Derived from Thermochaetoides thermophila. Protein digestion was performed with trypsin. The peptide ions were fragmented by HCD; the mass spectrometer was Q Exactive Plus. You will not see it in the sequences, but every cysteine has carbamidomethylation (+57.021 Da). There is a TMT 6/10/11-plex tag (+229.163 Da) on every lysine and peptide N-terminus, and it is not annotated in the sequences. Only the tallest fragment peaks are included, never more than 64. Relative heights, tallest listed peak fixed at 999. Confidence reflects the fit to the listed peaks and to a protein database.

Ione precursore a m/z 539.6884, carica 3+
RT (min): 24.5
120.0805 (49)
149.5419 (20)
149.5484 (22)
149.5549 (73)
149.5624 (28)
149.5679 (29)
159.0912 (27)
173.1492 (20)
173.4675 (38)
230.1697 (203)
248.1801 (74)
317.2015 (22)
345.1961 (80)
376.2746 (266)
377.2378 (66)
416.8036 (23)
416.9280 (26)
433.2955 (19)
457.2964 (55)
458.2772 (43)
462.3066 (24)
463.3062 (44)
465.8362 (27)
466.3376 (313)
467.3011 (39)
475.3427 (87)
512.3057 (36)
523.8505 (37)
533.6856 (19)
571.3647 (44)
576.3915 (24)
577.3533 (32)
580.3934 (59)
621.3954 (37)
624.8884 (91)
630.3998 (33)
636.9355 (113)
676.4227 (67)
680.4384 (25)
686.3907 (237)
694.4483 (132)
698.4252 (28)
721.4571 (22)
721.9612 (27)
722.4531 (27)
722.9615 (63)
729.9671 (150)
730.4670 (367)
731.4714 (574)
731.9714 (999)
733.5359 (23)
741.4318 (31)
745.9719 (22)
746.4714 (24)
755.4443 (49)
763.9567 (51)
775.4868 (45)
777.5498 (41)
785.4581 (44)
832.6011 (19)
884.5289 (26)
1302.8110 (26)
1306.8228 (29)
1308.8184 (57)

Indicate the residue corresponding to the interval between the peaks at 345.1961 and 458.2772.
The observed gap, 113.0811, agrees with the residue mass of leucine or isoleucine (L/I), 113.0841.

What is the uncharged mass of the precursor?
1616.043 Da, i.e. (m/z − 1.00728) × 3.

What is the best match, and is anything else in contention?
DLLDVVKK [high]

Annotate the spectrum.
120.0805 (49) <?>
149.5419 (20) <?>
149.5484 (22) <?>
149.5549 (73) <?>
149.5624 (28) <?>
149.5679 (29) <?>
159.0912 (27) <?>
173.1492 (20) <?>
173.4675 (38) <?>
230.1697 (203) <intact tag>
248.1801 (74) <?>
317.2015 (22) <a1>
345.1961 (80) <b1>
376.2746 (266) <y1>
377.2378 (66) <?>
416.8036 (23) <y3^2>
416.9280 (26) <?>
433.2955 (19) <?>
457.2964 (55) <?>
458.2772 (43) <b2>
462.3066 (24) <?>
463.3062 (44) <?>
465.8362 (27) <?>
466.3376 (313) <y4^2>
467.3011 (39) <?>
475.3427 (87) <?>
512.3057 (36) <?>
523.8505 (37) <y5^2>
533.6856 (19) <p-H2O^3>
571.3647 (44) <b3>
576.3915 (24) <?>
577.3533 (32) <?>
580.3934 (59) <y6^2>
621.3954 (37) <b7^2>
624.8884 (91) <?>
630.3998 (33) <?>
636.9355 (113) <y7^2>
676.4227 (67) <?>
680.4384 (25) <?>
686.3907 (237) <b4>
694.4483 (132) <?>
698.4252 (28) <?>
721.4571 (22) <?>
721.9612 (27) <?>
722.4531 (27) <?>
722.9615 (63) <?>
729.9671 (150) <?>
730.4670 (367) <?>
731.4714 (574) <?>
731.9714 (999) <?>
733.5359 (23) <y2>
741.4318 (31) <?>
745.9719 (22) <?>
746.4714 (24) <?>
755.4443 (49) <?>
763.9567 (51) <?>
775.4868 (45) <?>
777.5498 (41) <?>
785.4581 (44) <b5>
832.6011 (19) <y3>
884.5289 (26) <b6>
1302.8110 (26) <?>
1306.8228 (29) <?>
1308.8184 (57) <?>

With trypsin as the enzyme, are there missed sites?
Missed cleavages: 1; C-terminal to K7.